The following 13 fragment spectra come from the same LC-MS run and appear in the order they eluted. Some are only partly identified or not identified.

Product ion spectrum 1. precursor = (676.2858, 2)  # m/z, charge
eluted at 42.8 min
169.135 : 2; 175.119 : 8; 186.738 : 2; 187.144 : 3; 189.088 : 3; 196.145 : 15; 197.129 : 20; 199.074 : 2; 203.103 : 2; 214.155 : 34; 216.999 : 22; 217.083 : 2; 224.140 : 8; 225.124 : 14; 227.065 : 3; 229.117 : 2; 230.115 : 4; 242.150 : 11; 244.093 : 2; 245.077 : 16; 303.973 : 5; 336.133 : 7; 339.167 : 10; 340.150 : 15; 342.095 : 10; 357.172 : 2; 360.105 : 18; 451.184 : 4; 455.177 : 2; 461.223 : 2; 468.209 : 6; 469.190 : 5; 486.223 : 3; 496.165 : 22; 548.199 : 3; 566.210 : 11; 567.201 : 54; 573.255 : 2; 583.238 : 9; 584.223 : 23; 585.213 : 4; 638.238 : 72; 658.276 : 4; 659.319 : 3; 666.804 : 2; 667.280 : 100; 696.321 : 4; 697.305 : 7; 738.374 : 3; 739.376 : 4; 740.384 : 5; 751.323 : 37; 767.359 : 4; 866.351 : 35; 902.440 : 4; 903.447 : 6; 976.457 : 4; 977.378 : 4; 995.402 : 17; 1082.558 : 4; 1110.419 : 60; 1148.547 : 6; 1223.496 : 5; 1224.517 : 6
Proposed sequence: unidentified

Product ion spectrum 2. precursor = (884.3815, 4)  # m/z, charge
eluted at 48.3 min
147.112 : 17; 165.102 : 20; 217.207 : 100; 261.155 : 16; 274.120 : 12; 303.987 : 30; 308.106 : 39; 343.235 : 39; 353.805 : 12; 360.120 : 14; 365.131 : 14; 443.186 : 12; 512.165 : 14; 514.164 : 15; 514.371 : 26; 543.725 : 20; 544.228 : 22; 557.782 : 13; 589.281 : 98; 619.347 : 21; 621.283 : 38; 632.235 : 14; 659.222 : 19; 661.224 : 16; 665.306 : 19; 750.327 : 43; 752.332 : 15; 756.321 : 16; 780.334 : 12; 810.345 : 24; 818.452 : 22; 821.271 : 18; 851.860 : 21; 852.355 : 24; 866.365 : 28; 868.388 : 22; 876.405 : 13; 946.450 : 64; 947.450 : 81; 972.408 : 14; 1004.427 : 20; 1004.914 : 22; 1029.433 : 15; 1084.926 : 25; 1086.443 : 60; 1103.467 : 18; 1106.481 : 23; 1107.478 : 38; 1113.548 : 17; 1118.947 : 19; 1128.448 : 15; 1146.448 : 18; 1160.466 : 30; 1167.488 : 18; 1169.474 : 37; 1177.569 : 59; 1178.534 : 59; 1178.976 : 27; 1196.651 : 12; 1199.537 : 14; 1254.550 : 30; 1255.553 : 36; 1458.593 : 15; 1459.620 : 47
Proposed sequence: RGPSQDDESGGLEDSPDHGAC[+57.0215]STPDM[+15.9949]AQFEPVK with an M+2 precursor
Posterior probability: 80%
Competing matches: RGPSQDDESGGLEDSPDHGAC[+57.0215]STP[+15.9949]DMAQFEPVK with an M+2 precursor [10%]
The peaks do not settle the modification site.
Protein: Erythrocyte membrane protein band 4.1 like 1 (EPB41L1, A0A3Q1MGI4)
Assigned peaks (first sequence): y1 147.112; y3 343.235; b8 2+ 443.186; b11 2+ 543.725; b11 2+ isotope 544.228; y10 2+ 589.281; y5 619.347; b7 756.321; y7 818.452; y8-H2O 947.450; b9 972.408; b20 2+ 1004.427; b10 1029.433; b11 1086.443; b22-H2O 2+ 1118.947; y21 2+ 1167.488; b23-H2O 2+ 1169.474; y10 1177.569; b12 1199.537

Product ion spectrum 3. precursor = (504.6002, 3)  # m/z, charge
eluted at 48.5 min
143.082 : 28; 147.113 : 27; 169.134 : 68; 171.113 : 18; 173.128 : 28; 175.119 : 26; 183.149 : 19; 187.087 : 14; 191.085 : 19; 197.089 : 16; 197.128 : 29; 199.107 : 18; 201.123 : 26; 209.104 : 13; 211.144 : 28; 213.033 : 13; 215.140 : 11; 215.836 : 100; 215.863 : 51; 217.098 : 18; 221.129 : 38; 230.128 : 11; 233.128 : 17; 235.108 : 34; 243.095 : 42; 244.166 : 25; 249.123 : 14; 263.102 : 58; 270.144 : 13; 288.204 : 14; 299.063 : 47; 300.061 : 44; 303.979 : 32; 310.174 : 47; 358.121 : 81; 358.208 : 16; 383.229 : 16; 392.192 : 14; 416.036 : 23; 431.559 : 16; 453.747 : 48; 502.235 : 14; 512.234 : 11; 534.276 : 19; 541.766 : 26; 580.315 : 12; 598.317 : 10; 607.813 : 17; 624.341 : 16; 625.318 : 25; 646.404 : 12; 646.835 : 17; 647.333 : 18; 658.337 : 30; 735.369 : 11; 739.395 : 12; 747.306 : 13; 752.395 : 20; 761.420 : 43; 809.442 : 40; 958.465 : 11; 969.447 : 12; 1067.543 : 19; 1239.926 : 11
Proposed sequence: PVTFGSSEHLVNPK
Posterior probability: 70%
Competing matches: none found
Assigned peaks: y1 147.113; a2 169.134; b2 197.128; y2 244.166; y3 358.208; y10 2+ 534.276; y11 2+ 607.813; y12 2+ 658.337; y10 1067.543

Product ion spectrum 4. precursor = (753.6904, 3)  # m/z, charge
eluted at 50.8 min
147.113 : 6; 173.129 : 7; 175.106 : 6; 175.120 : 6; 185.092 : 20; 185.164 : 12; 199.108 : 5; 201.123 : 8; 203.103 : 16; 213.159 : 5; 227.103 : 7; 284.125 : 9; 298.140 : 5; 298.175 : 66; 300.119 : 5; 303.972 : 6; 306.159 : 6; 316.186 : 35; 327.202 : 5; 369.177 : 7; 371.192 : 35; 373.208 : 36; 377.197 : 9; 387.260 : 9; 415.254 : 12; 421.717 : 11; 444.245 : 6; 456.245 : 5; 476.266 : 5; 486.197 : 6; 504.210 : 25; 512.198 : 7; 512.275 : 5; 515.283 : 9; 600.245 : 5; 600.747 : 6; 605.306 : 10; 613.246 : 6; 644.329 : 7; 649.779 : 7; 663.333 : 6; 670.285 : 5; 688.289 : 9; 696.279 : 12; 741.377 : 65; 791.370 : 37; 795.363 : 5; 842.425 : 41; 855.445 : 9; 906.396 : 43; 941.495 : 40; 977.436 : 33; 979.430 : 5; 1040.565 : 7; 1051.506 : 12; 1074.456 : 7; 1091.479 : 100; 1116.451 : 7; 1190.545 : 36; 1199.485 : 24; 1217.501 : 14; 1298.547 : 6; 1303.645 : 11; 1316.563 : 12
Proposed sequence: YGPGEPSPDSETVVTPEAAPEK with an M+2 precursor
Posterior probability: 99%
Competing matches: none found
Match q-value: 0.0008
Protein: Neural cell adhesion molecule L1 (L1CAM, A0A3Q1MLS9)
Assigned peaks: y1 147.113; int. PGE 284.125; int. PEA 298.140; int. VTP 298.175; int. SPD 300.119; int. PEAA 369.177; y7 2+ 371.192; y3 373.208; y8 2+ 421.717; y4 444.245; b5-H2O 486.197; b5 504.210; y10-NH3 2+ 512.275; y5 515.283; int. PSPDSE 613.246; y6 644.329; b7-H2O 670.285; b7 688.289; y7 741.377; y8 842.425; y9 941.495; y10 1040.565; b11 1116.451; b12-H2O 1199.485; b12 1217.501; b13-H2O 1298.547; b13 1316.563

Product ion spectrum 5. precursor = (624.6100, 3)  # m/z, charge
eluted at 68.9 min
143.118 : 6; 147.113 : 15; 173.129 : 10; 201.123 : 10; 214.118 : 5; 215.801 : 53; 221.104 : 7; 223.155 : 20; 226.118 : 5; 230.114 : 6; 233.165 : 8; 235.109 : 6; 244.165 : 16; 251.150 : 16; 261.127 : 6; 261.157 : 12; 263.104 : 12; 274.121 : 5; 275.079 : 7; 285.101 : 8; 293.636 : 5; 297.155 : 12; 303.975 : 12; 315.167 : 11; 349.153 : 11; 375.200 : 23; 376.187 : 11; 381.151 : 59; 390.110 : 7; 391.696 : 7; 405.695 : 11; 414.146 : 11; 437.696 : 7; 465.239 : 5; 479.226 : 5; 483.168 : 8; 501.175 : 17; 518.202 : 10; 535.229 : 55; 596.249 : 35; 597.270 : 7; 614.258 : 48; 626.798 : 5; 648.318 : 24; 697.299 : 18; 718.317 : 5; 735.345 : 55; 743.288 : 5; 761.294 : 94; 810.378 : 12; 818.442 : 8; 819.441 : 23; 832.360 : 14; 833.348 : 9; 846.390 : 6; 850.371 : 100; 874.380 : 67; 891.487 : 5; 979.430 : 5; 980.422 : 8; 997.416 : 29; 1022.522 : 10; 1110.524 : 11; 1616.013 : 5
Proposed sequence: M[+15.9949]HESMKLFDSIC[+57.0215]NNK with an M+2 precursor
Posterior probability: 90%
Competing matches: none found
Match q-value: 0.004
Assigned peaks: y1 147.113; b2-CH4SO 221.104; y2 261.157; b2 285.101; y3 375.200; int. LFD 376.187; b3 414.146; b4-H2O 483.168; b4 501.175; y4-NH3 518.202; y4 535.229; y5 648.318; y6-NH3 718.317; y6 735.345; b6-NH3 743.288; y7-H2O 832.360; y7-NH3 833.348; y7 850.371; y8-H2O 979.430; y8-NH3 980.422; y9 1110.524

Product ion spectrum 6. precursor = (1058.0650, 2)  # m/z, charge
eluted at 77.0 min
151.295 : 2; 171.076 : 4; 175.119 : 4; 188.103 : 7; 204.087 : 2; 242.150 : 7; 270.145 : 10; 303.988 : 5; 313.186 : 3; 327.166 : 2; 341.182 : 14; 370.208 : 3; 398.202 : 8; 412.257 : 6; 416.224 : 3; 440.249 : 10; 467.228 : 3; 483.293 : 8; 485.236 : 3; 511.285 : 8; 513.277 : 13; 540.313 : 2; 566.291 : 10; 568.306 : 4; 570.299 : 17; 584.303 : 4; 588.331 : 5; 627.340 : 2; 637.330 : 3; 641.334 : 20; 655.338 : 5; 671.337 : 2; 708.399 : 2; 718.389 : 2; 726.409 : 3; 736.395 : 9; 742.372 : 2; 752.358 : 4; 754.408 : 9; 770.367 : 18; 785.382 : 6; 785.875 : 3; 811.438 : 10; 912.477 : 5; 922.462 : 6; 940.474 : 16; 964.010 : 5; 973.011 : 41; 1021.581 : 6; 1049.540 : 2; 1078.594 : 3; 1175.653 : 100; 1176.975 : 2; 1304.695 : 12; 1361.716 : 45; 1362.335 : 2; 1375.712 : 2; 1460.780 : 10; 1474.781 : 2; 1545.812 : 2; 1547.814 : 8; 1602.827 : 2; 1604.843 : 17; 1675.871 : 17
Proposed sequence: GLP[+15.9949]GVAGSVGEPGPLGIAGPP[+15.9949]GAR
Posterior probability: 75%
Competing matches: none found
Assigned peaks: int. P[+15.9949]G 171.076; y1 175.119; int. GIA 242.150; int. P[+15.9949]GV 270.145; a4 313.186; b4 341.182; int. P[+15.9949]GVAG 398.202; a5 412.257; y4 416.224; b5 440.249; a6 483.293; int. P[+15.9949]GVAGS 485.236; b6 511.285; y5 513.277; a7 540.313; b7 568.306; y6 570.299; y13 2+ 588.331; b8-H2O 637.330; y7 641.334; b8 655.338; a9 726.409; b9-H2O 736.395; b9 754.408; b10 811.438; a11 912.477; b11-H2O 922.462; b11 940.474; y22-H2O 2+ 964.010; y22 2+ 973.011; y11 1021.581; precursor-NH3 2+ 1049.540; y12 1078.594; y13 1175.653; b15 1304.695; b16 1361.716; y16 1460.780; b17 1474.781; b18 1545.812; y17 1547.814; b19 1602.827; y18 1604.843; y19 1675.871

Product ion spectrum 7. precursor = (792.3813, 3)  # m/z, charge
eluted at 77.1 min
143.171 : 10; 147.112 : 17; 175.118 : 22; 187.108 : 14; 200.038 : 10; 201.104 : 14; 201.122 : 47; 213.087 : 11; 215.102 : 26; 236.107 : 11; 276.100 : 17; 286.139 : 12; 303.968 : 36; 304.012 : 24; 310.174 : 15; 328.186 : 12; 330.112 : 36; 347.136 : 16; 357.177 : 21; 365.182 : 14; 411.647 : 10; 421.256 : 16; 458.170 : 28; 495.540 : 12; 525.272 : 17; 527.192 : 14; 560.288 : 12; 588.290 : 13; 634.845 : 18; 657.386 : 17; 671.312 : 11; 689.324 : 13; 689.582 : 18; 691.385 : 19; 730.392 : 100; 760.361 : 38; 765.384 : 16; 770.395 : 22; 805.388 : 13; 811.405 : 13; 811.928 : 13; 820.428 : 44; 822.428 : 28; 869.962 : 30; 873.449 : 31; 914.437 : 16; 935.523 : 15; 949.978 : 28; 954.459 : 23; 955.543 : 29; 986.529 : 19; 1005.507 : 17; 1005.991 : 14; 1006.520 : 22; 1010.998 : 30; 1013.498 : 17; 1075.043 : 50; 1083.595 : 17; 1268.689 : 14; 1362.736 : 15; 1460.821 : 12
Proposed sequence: EAM[+15.9949]QC[+57.0215]VEELNAQGLQHVFVR with an M+1 precursor
Posterior probability: 99%
Competing matches: none found
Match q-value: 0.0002
Protein: Eukaryotic translation initiation factor 4 gamma 3 (EIF4G3, A0A3Q1M1I5)
Assigned peaks: y1 175.118; b3-H2O 330.112; int. AM[+15.9949]Q 347.136; int. ELN 357.177; y3 421.256; b4-H2O 458.170; y11 2+ 634.845; y5 657.386; y12 2+ 691.385; y14 2+ 820.428; y15 2+ 869.962; y16 2+ 949.978; y8 955.543; y9 1083.595; y11 1268.689

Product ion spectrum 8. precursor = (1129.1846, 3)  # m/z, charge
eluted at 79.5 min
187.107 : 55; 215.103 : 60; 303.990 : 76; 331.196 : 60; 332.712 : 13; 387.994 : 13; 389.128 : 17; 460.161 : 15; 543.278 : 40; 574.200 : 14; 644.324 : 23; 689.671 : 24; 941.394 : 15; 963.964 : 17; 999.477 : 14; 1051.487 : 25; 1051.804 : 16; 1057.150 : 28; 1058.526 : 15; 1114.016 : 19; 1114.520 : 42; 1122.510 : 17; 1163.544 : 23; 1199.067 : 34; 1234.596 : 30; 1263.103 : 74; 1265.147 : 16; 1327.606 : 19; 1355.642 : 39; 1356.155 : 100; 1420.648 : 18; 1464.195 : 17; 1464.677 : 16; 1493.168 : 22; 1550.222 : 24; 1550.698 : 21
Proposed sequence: DVADGSEGQGAAVTEAVESSAEHQLTEATPDPSK with an M+2 precursor
Posterior probability: 90%
Competing matches: none found
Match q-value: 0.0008
Protein: Ankyrin 2 (ANK2, A0AAA9T728)
Assigned peaks: a2 187.107; b2 215.103; y3 331.196; int. DGSE 389.128; y5 543.278; y6 644.324; y32 3+ 1057.150; y10 1058.526; y21 2+ 1114.016; y21 2+ isotope 1114.520; precursor-H2O 3+ 1122.510; y22 2+ 1163.544; y23 2+ 1199.067; y24 2+ 1234.596; y25 2+ 1263.103; y27 2+ 1355.642; y27 2+ isotope 1356.155

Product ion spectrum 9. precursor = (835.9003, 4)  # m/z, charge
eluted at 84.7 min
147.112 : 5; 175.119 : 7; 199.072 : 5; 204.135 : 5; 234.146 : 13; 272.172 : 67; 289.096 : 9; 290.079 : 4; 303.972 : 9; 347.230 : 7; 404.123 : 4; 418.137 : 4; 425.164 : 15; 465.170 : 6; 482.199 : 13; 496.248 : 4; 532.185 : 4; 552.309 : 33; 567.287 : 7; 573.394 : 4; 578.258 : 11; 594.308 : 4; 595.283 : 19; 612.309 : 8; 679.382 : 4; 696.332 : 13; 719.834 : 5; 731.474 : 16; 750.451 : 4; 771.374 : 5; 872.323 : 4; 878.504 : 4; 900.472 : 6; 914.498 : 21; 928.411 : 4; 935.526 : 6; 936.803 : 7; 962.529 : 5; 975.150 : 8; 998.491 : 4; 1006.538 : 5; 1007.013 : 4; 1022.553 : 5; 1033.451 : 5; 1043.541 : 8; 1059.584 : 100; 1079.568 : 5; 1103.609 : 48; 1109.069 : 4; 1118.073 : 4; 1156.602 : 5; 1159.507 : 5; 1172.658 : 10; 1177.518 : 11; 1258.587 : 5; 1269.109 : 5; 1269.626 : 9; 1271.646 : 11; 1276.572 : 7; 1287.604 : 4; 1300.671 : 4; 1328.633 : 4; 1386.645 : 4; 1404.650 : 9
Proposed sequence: AGC[+57.0215]ENPSISLHVIGLNGPTHDLEMTPPDDPR with an M+1 precursor
Posterior probability: 55%
Competing matches: none found
Assigned peaks: y1 175.119; y2 272.172; b3 289.096; b4 418.137; b5 532.185; y6 696.332; y8 928.411; y26 3+ 936.803

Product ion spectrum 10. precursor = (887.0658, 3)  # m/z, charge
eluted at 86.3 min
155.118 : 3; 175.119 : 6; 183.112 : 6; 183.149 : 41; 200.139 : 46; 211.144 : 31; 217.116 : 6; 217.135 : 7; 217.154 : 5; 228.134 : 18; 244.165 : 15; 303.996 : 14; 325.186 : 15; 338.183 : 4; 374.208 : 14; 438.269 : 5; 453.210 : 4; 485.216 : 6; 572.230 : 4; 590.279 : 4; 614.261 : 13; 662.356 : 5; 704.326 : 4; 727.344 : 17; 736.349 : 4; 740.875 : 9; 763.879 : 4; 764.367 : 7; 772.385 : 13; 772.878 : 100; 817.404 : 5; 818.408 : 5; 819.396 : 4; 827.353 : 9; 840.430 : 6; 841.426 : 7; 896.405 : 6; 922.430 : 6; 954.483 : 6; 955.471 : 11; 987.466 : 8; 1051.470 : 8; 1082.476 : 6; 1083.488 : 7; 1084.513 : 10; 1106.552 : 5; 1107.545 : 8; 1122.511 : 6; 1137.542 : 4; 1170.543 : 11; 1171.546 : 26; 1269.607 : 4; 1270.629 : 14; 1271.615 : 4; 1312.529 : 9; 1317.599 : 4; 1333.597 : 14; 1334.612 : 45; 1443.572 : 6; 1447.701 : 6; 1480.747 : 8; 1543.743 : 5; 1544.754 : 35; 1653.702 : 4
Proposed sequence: SQHFFATSVPLMDDGEDNTLYDR with an M+1 precursor
Posterior probability: 85%
Competing matches: none found
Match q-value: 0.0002
Protein: Syntaxin-16 (STX16, A0AAA9TZC1)
Assigned peaks: y1 175.119; y3 453.210; y6-NH3 764.367; y14 2+ 827.353; y7 896.405; b9-H2O 987.466; y9 1082.476; y9 isotope 1083.488; b10-H2O 1084.513; y11 1312.529; y12 1443.572; y14 1653.702

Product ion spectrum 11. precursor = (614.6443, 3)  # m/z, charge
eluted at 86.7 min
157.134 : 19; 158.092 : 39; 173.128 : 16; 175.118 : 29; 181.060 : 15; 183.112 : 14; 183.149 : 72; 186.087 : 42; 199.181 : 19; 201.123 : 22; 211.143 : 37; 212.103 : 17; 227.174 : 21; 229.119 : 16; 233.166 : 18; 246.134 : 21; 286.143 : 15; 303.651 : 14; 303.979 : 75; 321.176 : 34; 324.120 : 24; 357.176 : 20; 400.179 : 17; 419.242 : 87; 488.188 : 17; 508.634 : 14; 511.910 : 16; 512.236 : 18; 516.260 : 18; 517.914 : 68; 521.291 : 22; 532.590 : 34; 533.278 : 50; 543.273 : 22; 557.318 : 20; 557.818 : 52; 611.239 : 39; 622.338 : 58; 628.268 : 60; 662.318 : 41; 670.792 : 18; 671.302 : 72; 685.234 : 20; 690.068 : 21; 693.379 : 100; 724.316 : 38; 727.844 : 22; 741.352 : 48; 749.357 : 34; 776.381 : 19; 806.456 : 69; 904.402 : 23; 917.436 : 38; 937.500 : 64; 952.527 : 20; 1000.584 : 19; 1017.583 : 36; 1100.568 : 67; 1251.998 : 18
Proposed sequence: NADVNNIYMLATTVSSK with an M+1 precursor
Posterior probability: 99%
Competing matches: none found
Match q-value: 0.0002
Protein: PGM2L1 protein (PGM2L1, A5PKH8)
Assigned peaks: a2 158.092; b2 186.087; y3 321.176; b4 400.179; y5 521.291; b6-NH3 611.239; y6 622.338; b6 628.268; y7 693.379; b7-NH3 724.316; b7 741.352; y8 806.456; y9 937.500; y10 1100.568

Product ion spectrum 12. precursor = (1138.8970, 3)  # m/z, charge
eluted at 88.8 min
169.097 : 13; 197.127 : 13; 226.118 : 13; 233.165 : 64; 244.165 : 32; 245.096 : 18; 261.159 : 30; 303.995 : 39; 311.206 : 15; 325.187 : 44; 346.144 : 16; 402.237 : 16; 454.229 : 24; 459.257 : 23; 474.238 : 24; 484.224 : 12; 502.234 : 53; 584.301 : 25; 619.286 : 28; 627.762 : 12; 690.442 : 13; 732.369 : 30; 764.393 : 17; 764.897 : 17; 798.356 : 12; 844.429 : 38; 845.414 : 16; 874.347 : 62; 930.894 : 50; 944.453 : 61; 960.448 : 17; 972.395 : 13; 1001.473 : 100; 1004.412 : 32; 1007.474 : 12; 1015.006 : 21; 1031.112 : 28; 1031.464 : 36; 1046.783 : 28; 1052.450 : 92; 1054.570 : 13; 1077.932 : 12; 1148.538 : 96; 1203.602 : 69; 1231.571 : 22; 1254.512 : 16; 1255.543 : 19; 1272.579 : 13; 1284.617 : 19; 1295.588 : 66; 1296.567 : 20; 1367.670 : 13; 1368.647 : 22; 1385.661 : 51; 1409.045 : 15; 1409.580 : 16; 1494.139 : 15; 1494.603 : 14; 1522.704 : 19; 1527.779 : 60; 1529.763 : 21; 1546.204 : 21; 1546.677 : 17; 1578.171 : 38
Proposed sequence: QQLQSPFEGQEIPM[+15.9949]TGVPVQPVYPYPQDPK with an M+1 precursor
Posterior probability: 75%
Competing matches: QQLQSPFEGQEIP[+15.9949]MTGVPVQPVYPYPQDPK with an M+1 precursor [15%]
The peaks do not settle the modification site.
Protein: Shisa family member 4 (SHISA4, A0AAA9S8J2)
Assigned peaks (first sequence): y2 244.165; int. PVQ 325.187; int. PM[+15.9949]T 346.144; int. PM[+15.9949]TGV 502.234; y5 584.301; y13 2+ 764.393; y13 2+ isotope 764.897; y8 1007.474; y18 2+ 1015.006; y10 1203.602; b11-NH3 1255.543; b11 1272.579; y23-NH3 2+ 1284.617; b12-NH3 1368.647; b12 1385.661; y13 1527.779

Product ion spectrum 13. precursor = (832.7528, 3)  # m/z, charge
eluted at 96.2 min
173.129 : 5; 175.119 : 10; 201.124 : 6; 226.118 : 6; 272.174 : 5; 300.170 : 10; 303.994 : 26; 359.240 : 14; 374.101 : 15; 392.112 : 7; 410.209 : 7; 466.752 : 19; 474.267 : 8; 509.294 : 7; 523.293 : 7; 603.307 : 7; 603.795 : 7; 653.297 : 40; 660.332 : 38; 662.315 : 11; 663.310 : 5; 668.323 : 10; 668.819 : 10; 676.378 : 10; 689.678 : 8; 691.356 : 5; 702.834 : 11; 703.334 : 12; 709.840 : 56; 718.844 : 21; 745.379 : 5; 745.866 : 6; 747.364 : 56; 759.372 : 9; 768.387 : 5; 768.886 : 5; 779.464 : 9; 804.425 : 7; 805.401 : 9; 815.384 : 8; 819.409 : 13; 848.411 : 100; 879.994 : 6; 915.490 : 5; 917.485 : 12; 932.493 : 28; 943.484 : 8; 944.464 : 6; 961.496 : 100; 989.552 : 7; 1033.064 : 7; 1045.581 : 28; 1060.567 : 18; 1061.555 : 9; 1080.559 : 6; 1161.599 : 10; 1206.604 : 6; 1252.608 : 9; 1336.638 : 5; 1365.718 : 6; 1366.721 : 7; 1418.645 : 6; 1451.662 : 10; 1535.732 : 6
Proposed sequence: no reliable match

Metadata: The sample is from Bos taurus. The sample: material: hypothalamic arcuate nucleus. Digestion protease: trypsin. Instrument: Q Exactive HF; fragmentation: HCD.